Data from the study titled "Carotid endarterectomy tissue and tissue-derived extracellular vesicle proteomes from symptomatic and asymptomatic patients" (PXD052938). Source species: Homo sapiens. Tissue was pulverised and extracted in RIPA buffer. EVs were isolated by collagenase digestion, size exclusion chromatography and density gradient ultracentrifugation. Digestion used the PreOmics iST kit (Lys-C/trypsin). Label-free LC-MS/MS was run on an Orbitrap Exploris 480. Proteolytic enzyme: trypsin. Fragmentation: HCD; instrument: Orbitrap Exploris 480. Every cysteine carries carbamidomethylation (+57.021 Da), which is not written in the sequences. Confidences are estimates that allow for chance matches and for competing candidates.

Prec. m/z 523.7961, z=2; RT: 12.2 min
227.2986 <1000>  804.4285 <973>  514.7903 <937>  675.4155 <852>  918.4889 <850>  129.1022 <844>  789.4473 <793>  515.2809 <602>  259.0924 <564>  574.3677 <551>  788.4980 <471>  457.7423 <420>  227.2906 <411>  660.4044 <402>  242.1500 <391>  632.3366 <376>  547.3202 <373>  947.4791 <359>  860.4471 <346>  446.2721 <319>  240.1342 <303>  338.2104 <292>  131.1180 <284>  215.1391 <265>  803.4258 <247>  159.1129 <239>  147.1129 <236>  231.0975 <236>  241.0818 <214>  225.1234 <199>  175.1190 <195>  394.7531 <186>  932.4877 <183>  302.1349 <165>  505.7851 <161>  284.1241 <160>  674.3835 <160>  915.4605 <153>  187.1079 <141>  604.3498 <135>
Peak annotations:
| m/z | ion |
|---|---|
| 514.7903 | precursor-18^2 |
| 675.4155 | y6 |
| 129.1022 | y1-18 |
| 515.2809 | precursor-17^2 |
| 259.0924 | b2 |
| 574.3677 | y5 |
| 788.4980 | y7 |
| 338.2104 | y6^2 |
| 147.1129 | y1 |
| 231.0975 | a2 |
| 241.0818 | b2-18 |
| 394.7531 | y7^2 |
Rank 1: EEITGTLRK 0.75
Neutral mass: 1045.578 Da